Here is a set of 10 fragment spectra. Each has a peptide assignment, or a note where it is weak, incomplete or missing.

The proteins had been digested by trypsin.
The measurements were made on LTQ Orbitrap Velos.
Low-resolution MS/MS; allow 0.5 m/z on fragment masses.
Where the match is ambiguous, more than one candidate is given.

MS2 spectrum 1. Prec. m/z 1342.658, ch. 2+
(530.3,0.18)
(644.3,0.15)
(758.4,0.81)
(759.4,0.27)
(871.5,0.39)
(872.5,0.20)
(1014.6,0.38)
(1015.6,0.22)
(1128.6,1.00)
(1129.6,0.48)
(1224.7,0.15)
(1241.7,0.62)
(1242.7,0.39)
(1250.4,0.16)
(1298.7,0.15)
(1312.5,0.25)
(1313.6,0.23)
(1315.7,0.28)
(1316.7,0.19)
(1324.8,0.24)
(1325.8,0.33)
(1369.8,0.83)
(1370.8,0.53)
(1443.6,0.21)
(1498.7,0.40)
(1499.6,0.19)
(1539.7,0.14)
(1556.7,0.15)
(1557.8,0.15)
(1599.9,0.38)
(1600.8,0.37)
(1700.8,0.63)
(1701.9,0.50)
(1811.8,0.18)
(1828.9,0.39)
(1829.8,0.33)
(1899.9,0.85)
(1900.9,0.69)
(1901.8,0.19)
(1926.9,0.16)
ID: NANDGISIAQTTEGALNE[Methyl]INNNLQR (90%)
Cleavages seen: 15 of 24; Order not shown by the fragments: N1-A2, N3-I8, N22-R25
Ions assigned:
mz,ion
530.3,y4
644.3,y5 +N
758.4,y6 +N
871.5,y7 +I
1014.6,y8 +E[Methyl]
1128.6,y9 +N
1241.7,y10 +L
1312.5,y11 +A
1369.8,y12 +G
1498.7,y13 +E
1599.9,y14 +T
1700.8,y15 +T
1828.9,y16 +Q
1899.9,y17 +A
1250.4,y23^2
1315.7,b13
1443.6,b15 +GA
1556.7,b16 +L
1926.9,b19 +NE[Methyl]I
1224.7,y10-NH3
1811.8,y16-NH3
1298.7,b13-NH3
1539.7,b16-NH3
759.4,y6 M+1
872.5,y7 M+1
1015.6,y8 M+1
1129.6,y9 M+1
1242.7,y10 M+1
1313.6,y11 M+1
1316.7,b13 M+1
1370.8,y12 M+1
1499.6,y13 M+1
1557.8,b16 M+1
1600.8,y14 M+1
1701.9,y15 M+1
1829.8,y16 M+1
1900.9,y17 M+1

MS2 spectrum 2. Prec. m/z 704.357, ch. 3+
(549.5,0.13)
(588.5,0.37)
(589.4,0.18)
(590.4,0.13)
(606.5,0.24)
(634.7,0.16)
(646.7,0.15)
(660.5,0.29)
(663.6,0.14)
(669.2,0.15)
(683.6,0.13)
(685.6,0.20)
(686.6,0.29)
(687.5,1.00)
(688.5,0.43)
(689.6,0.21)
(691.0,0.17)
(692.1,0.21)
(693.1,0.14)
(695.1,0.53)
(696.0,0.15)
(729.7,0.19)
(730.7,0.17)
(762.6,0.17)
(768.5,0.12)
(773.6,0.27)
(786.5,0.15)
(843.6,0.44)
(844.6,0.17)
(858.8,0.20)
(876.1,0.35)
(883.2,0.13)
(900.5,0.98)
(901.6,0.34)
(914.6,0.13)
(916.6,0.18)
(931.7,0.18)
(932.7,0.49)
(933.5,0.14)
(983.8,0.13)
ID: GPM[Dioxidation]SSLYGSDALGGVVNIITK (30%) / anything else (70%)
Ions assigned:
mz,ion
588.5,y5
687.5,y6 +V
786.5,y7 +V
843.6,y8 +G
900.5,y9 +G
606.5,b12^2
762.6,b16^2
876.1,b18^2 +NI
932.7,b19^2 +I
663.6,b14^2 or y14-H2O^2
768.5,b7 or y7-H2O
589.4,y5 M+1
688.5,y6 M+1
844.6,y8 M+1
901.6,y9 M+1

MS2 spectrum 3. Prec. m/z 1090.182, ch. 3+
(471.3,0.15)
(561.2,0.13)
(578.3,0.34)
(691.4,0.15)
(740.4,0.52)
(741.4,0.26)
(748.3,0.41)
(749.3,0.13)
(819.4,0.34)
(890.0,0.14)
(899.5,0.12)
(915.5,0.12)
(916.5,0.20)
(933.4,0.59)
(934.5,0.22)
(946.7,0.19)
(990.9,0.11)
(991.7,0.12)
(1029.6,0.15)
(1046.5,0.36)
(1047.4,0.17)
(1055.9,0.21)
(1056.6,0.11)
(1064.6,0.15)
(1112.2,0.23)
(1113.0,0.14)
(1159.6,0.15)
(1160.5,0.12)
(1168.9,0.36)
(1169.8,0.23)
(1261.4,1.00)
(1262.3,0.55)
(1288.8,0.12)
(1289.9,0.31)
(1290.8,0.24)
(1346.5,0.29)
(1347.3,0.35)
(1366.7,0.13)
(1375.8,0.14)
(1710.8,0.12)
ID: AAGE[Methyl]QPATPQVTAEDASASLAELLNAGLGGSDNE (35%) / anything else (65%)
Ions assigned:
mz,ion
578.3,y6
691.4,y7 +L
748.3,y8 +G
819.4,y9 +A
933.4,y10 +N
1046.5,y11 +L
1159.6,y12 +L
1288.8,y13 +E
471.3,b5
740.4,b8 +PAT
1064.6,b11 +PQV
990.9,b21^2
1055.9,b22^2 +E
1112.2,b23^2 +L
1168.9,b24^2 +L
1261.4,b26^2 +NA
1289.9,b27^2 +G
1346.5,b28^2 +L
561.2,y6-NH3
915.5,y10-H2O
916.5,y10-NH3
1029.6,y11-NH3
890.0,b19-H2O^2
946.7,b20-H2O^2
741.4,b8 M+1
749.3,y8 M+1
934.5,y10 M+1
1047.4,y11 M+1
1160.5,y12 M+1

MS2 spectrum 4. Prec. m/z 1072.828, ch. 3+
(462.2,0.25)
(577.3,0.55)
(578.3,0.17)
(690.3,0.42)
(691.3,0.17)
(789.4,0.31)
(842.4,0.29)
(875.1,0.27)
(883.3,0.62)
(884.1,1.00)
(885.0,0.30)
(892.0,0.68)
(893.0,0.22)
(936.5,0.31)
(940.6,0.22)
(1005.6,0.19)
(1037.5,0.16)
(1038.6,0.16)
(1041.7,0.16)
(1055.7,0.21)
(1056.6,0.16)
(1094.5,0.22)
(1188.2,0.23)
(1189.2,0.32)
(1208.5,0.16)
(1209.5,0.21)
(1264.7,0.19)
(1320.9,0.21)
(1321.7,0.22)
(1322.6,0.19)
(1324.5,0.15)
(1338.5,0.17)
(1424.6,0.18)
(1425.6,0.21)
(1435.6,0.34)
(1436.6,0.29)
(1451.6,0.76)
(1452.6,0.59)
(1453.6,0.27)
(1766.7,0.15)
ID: DIKEQEVYM[Oxidation]GEIPLMTDNGTFVIN[Deamidated]GTER (85%) / anything else (15%)
Cleavages seen: 14 of 27; Order not shown by the fragments: D1-V7, M9-G10, P13-M15, T16-D17, G25-R28
Ions assigned:
mz,ion
462.2,y4
577.3,y5 +N[Deamidated]
690.3,y6 +I
789.4,y7 +V
936.5,y8 +F
1037.5,y9 +T
1094.5,y10 +G
1208.5,y11 +N
1424.6,y13 +TD
883.3,y16^2 +PLM
1188.2,y21^2
842.4,b7
1005.6,b8 +Y
1209.5,b10 +M[Oxidation]G
1338.5,b11 +E
1451.6,b12 +I
1320.9,b23^2
578.3,y5 M+1
691.3,y6 M+1
1452.6,b12 M+1

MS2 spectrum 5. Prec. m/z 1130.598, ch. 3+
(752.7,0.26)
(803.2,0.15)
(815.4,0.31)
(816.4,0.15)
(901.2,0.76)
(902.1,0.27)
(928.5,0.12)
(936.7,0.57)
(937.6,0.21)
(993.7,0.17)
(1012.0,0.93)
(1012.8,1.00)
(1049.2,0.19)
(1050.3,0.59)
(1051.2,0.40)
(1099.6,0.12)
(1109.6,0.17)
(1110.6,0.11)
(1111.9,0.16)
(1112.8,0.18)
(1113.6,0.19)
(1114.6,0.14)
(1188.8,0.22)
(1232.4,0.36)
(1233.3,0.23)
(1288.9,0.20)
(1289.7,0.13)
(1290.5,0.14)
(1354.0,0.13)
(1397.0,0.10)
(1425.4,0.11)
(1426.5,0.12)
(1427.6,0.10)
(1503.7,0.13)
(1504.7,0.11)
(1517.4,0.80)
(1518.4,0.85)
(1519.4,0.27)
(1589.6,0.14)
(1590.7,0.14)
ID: N[Deamidated]QLPSGSELSLYDIAPVTPGVAVDLSHIPTAVK (55%) / NQ[Deamidated]LPSGSELSLYDIAPVTPGVAVDLSHIPTAVK (30%) / anything else (15%)
Ions assigned, assuming the first:
mz,ion
1503.7,y15
752.7,y15^2
803.2,y16^2 +T
901.2,y18^2 +PV
936.7,y19^2 +A
1188.8,y23^2
1232.4,y24^2 +S
1288.9,y25^2 +L
1397.0,y27^2 +SE
1425.4,y28^2 +G
1517.4,y30^2 +PS
1290.5,b12
1589.6,b15 +DIA
1109.6,b11-H2O
1099.6,a11
1012.0,y30^3 or b20-H2O^2
1110.6,b11-H2O M+1
1504.7,y15 M+1
1590.7,b15 M+1

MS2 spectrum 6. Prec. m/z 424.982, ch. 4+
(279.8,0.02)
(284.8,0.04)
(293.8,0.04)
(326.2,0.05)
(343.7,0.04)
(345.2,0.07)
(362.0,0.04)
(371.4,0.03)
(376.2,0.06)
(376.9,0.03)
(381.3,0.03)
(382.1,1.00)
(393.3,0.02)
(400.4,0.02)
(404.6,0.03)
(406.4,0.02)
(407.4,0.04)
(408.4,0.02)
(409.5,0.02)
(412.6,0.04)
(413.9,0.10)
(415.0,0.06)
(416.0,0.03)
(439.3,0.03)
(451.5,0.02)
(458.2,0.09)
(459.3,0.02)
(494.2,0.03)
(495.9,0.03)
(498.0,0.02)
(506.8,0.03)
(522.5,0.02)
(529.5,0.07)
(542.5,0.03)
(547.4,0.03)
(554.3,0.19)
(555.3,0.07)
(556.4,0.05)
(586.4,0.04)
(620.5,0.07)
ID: [Delta:H(2)C(2)]-EGLIDPHHSVQIGIR (90%)
Cleavages seen: 6 of 14; Order not shown by the fragments: E1-L3, P6-V10, G13-R15
Ions assigned:
mz,ion
345.2,y3 +GIR
458.2,y4 +I
586.4,y5 +Q
382.1,y10^3
326.2,b3 +[Delta:H(2)C(2)]-EGL
439.3,b4 +I
554.3,b5 +D
413.9,b11^3
459.3,y4 M+1
555.3,b5 M+1

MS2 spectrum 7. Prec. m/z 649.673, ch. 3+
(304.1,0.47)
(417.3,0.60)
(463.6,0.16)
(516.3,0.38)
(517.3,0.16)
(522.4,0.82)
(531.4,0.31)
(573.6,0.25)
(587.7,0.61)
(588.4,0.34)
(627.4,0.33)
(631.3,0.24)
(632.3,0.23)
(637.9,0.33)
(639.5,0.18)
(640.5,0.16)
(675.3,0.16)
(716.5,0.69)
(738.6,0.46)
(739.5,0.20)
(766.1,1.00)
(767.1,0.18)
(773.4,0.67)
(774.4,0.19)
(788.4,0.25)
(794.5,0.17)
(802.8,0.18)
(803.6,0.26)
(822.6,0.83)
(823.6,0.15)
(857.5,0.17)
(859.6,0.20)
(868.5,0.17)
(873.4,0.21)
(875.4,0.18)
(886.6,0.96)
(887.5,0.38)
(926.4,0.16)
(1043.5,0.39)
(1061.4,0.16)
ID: [Acetyl]-FEINELSSVIQEVLER (75%) / anything else (25%)
Ions assigned:
mz,ion
304.1,y2 +ER
417.3,y3 +L
516.3,y4 +V
773.4,y6 +QE
886.6,y7 +I
675.3,b5
788.4,b6 +L
875.4,b7 +S
531.4,b9^2 +SV
587.7,b10^2 +I
716.5,b12^2 +QE
766.1,b13^2 +V
822.6,b14^2 +L
868.5,y7-H2O
857.5,b7-H2O
522.4,b9-H2O^2
517.3,y4 M+1
774.4,y6 M+1
887.5,y7 M+1

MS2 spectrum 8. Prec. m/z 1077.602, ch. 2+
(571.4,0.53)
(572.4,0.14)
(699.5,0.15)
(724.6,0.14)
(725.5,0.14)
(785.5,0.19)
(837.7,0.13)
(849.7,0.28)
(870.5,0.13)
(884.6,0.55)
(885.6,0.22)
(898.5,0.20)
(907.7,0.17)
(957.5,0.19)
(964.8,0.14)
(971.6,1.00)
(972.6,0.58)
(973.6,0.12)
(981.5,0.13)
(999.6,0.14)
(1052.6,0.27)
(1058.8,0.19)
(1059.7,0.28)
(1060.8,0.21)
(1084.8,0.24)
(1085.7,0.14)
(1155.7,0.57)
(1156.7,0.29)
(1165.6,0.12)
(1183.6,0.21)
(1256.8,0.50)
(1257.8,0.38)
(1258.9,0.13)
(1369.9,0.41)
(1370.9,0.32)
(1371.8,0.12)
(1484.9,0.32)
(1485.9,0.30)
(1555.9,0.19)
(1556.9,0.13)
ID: LLDN[Deamidated]AAADLTAISGQKPLITK (95%)
Cleavages seen: 12 of 20; Order not shown by the fragments: D3-N4, G14-Q15, P17-K21
Ions assigned:
mz,ion
571.4,y5
699.5,y6 +K
884.6,y8 +GQ
971.6,y9 +S
1084.8,y10 +I
1155.7,y11 +A
1256.8,y12 +T
1369.9,y13 +L
1484.9,y14 +D
1555.9,y15 +A
849.7,y17^2 +AA
964.8,y19^2 +DN[Deamidated]
785.5,b8
898.5,b9 +L
999.6,b10 +T
1183.6,b12 +AI
981.5,b10-H2O
1052.6,b11-H2O
1165.6,b12-H2O
870.5,a9
572.4,y5 M+1
885.6,y8 M+1
972.6,y9 M+1
1085.7,y10 M+1
1156.7,y11 M+1
1257.8,y12 M+1
1370.9,y13 M+1
1485.9,y14 M+1
1556.9,y15 M+1

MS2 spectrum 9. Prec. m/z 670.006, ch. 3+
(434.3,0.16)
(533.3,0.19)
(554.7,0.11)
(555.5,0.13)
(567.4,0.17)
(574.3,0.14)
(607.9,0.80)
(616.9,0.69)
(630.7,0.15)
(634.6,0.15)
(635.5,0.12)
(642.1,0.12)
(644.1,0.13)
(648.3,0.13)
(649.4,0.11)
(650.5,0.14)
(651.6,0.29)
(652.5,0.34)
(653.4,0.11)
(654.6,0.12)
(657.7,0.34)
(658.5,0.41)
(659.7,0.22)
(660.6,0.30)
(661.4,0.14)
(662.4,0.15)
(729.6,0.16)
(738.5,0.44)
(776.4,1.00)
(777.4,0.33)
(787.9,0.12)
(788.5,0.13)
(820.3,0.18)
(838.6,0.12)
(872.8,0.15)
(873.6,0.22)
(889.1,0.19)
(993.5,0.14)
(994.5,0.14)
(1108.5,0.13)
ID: FNSAITNLGNTVNN[Deamidated]LTSAR (45%) / FNSAITNLGNTVN[Deamidated]NLTSAR (45%)
Ions assigned, assuming the first:
mz,ion
434.3,y4
662.4,y6 +N[Deamidated]L
776.4,y7 +N
574.3,y11^2
738.5,y14^2 +TNL
533.3,b5
567.4,b11^2
616.9,b12^2 +V
787.9,b15^2 +NN[Deamidated]L
838.6,b16^2 +T
729.6,y14-H2O^2
607.9,b12-H2O^2
777.4,y7 M+1

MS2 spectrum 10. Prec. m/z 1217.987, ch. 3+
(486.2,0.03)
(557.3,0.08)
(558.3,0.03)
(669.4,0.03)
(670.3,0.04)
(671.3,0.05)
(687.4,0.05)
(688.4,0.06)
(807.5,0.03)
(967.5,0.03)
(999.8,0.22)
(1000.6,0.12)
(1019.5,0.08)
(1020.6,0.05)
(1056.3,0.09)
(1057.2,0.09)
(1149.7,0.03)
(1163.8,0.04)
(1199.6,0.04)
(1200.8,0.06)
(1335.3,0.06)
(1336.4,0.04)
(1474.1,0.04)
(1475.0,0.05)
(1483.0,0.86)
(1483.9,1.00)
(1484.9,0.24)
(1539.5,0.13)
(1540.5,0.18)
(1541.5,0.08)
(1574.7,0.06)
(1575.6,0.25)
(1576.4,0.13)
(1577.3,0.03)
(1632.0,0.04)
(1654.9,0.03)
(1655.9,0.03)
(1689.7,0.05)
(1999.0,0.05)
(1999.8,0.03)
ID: QFNIALPAQTLETLIPHVQ[Deamidated]VTSTEPDLVSFLTK (40%) / QFN[Deamidated]IALPAQTLETLIPHVQVTSTEPDLVSFLTK (20%) / QFNIALPAQ[Deamidated]TLETLIPHVQVTSTEPDLVSFLTK (5%) / anything else (35%)
Ions assigned, assuming the first:
mz,ion
807.5,y7
1019.5,y9 +PD
1999.0,y18
999.8,y18^2
1056.3,y19^2 +I
1163.8,y21^2 +TL
1335.3,y24^2 +TLE
1483.0,y27^2 +PAQ
1539.5,y28^2 +L
1575.6,y29^2 +A
1632.0,y30^2 +I
687.4,b6
486.2,b4-NH3
557.3,b5-NH3
670.3,b6-NH3
1149.7,b21-H2O^2
558.3,b5-NH3 M+1
1020.6,y9 M+1
1999.8,y18 M+1